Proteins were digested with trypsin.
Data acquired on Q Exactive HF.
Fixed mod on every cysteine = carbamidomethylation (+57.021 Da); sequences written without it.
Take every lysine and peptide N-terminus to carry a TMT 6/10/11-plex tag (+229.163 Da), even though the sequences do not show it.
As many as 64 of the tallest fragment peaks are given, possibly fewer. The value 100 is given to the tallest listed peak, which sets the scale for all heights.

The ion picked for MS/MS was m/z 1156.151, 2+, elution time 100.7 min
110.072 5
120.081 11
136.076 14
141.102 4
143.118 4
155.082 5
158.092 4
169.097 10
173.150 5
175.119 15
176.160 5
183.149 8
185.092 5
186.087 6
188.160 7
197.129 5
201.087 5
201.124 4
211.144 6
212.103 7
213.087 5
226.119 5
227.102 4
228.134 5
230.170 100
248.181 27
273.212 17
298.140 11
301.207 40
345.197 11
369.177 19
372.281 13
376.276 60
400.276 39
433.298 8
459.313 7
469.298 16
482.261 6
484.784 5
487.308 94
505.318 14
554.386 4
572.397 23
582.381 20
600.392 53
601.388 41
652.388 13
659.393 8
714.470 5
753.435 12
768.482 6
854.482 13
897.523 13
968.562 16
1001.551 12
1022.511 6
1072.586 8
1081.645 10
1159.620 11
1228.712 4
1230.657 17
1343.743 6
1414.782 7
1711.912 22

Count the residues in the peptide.
Length: 18 residues.

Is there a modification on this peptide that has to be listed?
No, none to report.

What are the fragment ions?
y1 +K 376.28
y2 +E 505.32
y3 +F 652.39
y4 +T 753.44
y5 +T 854.48
y6 +F 1001.55
y7 +A 1072.59
y8 +S 1159.62
y9 +A 1230.66
y10 +I 1343.74
y11 +A 1414.78
y14 +PAE 1711.91
b1 +A 301.21
b2 +V 400.28
b3 +S 487.31
b4 +L 600.39
b6 +PA 768.48
b7 +E 897.52
b8 +A 968.56
b9 +I 1081.65
b3-H2O 469.30
b4-H2O 582.38
a1 273.21
a2 372.28
a3 459.31
a4 572.40
internal PA-CO 141.10
internal PA 169.10
internal LP-CO 183.15
internal AE 201.09
internal SL 201.12
internal LP 211.14
internal PAE 298.14
internal PAEA 369.18
internal PAEAI 482.26
imm(F) 120.08
cleaved tag 230.17

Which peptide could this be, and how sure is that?
AVSLPAEAIASAFTTFEK [99%]

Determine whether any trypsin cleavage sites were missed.
It has none.

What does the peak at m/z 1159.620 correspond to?
The signal at m/z 1159.620 is annotated y8: the last 8 residues (SAFTTFEK), charge 1+.